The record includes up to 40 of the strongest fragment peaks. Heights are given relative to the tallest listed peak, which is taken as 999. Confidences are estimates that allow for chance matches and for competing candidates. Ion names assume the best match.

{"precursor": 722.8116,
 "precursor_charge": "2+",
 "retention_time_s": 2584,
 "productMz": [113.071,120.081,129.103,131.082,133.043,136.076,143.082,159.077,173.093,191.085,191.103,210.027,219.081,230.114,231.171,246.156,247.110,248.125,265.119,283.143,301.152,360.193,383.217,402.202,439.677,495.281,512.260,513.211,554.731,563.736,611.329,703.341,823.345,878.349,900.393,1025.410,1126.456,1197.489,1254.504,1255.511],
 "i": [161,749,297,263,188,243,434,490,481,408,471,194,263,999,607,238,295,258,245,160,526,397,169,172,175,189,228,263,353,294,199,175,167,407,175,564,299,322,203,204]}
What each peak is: 191.103 [y2], 248.125 [y3], 878.349 [b7], 439.677 [b7++], 1025.410 [b8], 513.211 [b8++], 1126.456 [b9], 563.736 [b9++], 1197.489 [b10], 1254.504 [b11], 173.093 [y2-H2O], 230.114 [y3-H2O], 301.152 [y4-H2O], 402.202 [y5-H2O], 703.341 [y8-H2O], 554.731 [b9-H2O++], 131.082 [int GT-CO], 159.077 [int GT], 120.081 [imm(F)], 133.043 [imm(C(cam))], 136.076 [imm(Y)], 1255.511 [b11 isotope]
Leading candidate: YRC(+57.02)EDPGFTAGTA (moderate, 80%); something else (very weak, 20%)
Observed mass: 1443.609 Da

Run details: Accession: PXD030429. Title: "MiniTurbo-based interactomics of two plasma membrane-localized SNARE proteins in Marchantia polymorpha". The biological source of the sample is Marchantia polymorpha. Proteins were cut into peptides with trypsin. How were the spectra acquired? On Q Exactive, using HCD.